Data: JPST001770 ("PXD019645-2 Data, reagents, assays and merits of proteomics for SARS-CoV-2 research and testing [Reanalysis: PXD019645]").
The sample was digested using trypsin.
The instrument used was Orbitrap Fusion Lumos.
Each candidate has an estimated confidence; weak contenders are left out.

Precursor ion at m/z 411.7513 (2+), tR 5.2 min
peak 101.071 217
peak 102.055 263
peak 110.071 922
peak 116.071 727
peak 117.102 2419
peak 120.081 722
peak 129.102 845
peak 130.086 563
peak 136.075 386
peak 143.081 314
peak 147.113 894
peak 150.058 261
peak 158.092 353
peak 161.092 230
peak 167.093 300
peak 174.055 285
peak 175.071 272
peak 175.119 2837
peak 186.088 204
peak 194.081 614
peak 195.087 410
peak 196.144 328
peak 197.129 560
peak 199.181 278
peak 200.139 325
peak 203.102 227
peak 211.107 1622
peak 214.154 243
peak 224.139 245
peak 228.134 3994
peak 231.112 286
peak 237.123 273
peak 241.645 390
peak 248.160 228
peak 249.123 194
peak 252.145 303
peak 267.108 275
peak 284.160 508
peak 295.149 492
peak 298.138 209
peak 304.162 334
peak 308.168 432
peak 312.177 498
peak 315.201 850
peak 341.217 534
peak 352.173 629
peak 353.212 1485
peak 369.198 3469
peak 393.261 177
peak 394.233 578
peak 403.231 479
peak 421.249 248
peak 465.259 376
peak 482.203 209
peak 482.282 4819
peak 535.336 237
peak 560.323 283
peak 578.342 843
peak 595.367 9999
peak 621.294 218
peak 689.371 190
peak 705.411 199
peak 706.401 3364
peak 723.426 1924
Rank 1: VQLLGHR
Chance of being right: 99%
Modifications: none; Molecular formula: C36H63N13O9; Monoisotopic mass: 821.4872 Da; Backbone bonds with an ion: 6 of 6; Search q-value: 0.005; Order not fixed by the main ion series: none
Explained peaks:
101.07  immonium Q
110.07  immonium H
158.09  y1-NH3
167.09  int(GH-CO)
175.12  y1
195.09  int(GH)
200.14  a2
211.11  b2-NH3
228.13  b2
241.65  y4^2+
295.15  y2-NH3
312.18  y2
341.22  b3
352.17  y3-NH3
369.20  y3
465.26  y4-NH3
482.28  y4
578.34  y5-NH3
595.37  y5
706.40  y6-NH3
723.43  y6